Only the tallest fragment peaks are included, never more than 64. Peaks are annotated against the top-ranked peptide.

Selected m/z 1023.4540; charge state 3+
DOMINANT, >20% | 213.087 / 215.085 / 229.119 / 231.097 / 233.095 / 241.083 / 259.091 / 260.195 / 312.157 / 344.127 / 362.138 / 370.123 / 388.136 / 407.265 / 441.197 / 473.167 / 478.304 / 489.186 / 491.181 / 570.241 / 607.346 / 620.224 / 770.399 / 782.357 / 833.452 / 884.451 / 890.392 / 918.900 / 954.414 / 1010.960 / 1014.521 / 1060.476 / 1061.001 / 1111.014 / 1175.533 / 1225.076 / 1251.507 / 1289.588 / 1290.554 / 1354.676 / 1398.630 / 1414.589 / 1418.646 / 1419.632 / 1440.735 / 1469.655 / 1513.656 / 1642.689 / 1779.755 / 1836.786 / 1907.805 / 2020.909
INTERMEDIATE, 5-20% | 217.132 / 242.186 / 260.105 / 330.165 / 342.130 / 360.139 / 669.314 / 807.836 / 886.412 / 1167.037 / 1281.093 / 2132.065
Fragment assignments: 213.087 (int(TE-H2O)); 215.085 (b2-H2O); 229.119 (int(EV)); 231.097 (int(TE)); 233.095 (b2); 241.083 (int(EE-H2O)); 242.186 (y2-H2O); 259.091 (int(EE)); 260.195 (y2); 312.157 (int(VET-H2O)); 330.165 (int(VET)); 342.130 (int(TEE-H2O)); 344.127 (b3-H2O); 360.139 (int(TEE)); 362.138 (b3); 370.123 (int(EEE-H2O)); 388.136 (int(EEE)); 407.265 (y3); 473.167 (b4-H2O); 478.304 (y4); 489.186 (int(TEEE)); 491.181 (b4); 607.346 (y5); 620.224 (b5); 770.399 (y6); 884.451 (y7); 890.392 (y15++); 918.900 (y16++); 954.414 (y17++); 1010.960 (y18++); 1060.476 (y19++); 1111.014 (y20++); 1167.037 (y21-NH3++); 1175.533 (y21++); 1225.076 (y22++); 1281.093 (y23-NH3++); 1289.588 (b12); 1398.630 (y12); 1418.646 (y25++); 1513.656 (y13); 1642.689 (y14); 1779.755 (y15); 1836.786 (y16); 1907.805 (y17); 2020.909 (y18)
Rank 1: MTEEEVETVLAGHEDSN[-17.0265]GC[+57.0215]INYEAFLK
Est. probability: 70%
Close rivals: none found
Measured neutral mass: 3067.340 Da

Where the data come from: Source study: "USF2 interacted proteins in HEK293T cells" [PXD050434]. The sample is from Homo sapiens. The peptides come from proteins digested with trypsin. MS2 spectra: HCD, acquired on Orbitrap Exploris 240.